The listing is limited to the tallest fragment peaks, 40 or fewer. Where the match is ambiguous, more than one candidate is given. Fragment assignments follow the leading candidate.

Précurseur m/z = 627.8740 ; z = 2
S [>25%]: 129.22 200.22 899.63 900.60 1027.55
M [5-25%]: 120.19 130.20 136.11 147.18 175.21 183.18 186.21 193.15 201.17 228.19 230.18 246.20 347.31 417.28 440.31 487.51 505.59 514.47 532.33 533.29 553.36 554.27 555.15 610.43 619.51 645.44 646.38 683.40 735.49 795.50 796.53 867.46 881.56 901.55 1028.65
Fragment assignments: y1 +K 147.18, y2 +V 246.20, y3 +T 347.31, y8 899.63, y9 +K 1027.55, y9^2 514.47, b2 +[+57.0215]-GL 228.19, b7 795.50, y1-H2O 129.22, y8-H2O 881.56, a2 200.22, b9^2 or y9-H2O^2 505.59, y8+i 900.60, y9+i 1028.65
Interpretation: [+57.0215]-GLKPVENITVK
Confidence: likely, 65%
Runners-up: -
Observed mass: 1253.733 Da

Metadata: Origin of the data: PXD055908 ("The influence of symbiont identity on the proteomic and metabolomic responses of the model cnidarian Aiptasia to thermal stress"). This one is from Exaiptasia diaphana. Experimental condition: material: host tissue fraction (symbionts removed). Proteolysis was carried out with trypsin. Spectra were recorded on Orbitrap Fusion Lumos using HCD fragmentation. Fragment masses are of low resolution, good to about 0.5 m/z.